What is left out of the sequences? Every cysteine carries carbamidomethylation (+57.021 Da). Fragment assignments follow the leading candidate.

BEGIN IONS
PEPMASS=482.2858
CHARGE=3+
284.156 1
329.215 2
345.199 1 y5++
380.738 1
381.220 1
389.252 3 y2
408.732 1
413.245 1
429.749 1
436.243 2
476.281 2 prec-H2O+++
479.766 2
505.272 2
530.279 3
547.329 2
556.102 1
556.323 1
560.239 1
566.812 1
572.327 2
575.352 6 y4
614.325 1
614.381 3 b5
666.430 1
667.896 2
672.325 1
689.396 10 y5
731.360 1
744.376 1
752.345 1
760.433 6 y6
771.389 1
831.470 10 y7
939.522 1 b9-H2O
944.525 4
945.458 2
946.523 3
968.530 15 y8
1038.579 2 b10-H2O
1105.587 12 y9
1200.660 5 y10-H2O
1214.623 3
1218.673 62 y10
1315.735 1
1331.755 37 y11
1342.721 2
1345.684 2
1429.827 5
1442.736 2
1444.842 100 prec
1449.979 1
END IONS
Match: ILLHHAANSVK(hib)R - 85% / another sequence or form - 15%
Modified residues: hydroxyisobutyrylation on K11
Calculated monoisotopic mass: 1443.8310 Da
Mass error: +3.1 ppm
Intensity explained: 82%
Backbone bonds with an ion: 9 of 11
Organism: Mus musculus
Precursor neutral mass: 1443.836 Da

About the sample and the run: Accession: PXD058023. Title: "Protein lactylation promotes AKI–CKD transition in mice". The sample derives from Mus musculus. Sample conditions: material: kidney. The digest was prepared with trypsin. Source instrument: timsTOF Pro. These are deconvoluted peaks, so an ion of higher charge, the precursor included, can appear at its 1+ m/z.